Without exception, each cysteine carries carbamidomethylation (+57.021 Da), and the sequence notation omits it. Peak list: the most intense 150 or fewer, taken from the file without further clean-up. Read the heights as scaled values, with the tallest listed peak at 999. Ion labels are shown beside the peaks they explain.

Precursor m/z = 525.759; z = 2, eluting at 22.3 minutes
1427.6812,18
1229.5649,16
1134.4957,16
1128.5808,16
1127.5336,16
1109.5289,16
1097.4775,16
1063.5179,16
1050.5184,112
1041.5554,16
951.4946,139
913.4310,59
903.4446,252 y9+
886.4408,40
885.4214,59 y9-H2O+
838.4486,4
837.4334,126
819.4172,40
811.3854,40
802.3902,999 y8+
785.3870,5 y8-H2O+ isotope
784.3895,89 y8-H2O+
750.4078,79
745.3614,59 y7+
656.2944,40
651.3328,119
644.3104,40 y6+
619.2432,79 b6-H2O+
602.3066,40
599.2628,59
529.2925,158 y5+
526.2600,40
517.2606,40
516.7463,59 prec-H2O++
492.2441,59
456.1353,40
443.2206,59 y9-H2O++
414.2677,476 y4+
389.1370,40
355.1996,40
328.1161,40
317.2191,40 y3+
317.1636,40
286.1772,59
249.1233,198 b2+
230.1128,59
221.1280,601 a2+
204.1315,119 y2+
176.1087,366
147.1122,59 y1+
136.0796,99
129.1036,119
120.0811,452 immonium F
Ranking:
1. FTGTDDPLGK, probability 99%
PTMs: none
Cleavages seen: 9 of 9
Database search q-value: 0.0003
Organism: Cicer arietinum
Order not fixed by the main ion series: none

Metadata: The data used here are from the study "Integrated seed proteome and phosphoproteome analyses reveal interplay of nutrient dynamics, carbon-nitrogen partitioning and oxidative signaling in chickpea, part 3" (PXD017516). Sample organism: Cicer arietinum. Phosphoproteome study of chickpea seeds across three sequential developmental phases (nutrient synthesis, accumulation and utilization), spanning the photoheterotrophic developing seed to mature and germinating seeds. TiO2-enriched phosphopeptides from each phase were analysed in triplicate. Enzyme used for proteolysis: trypsin. Tandem mass spectra were obtained on TripleTOF 6600.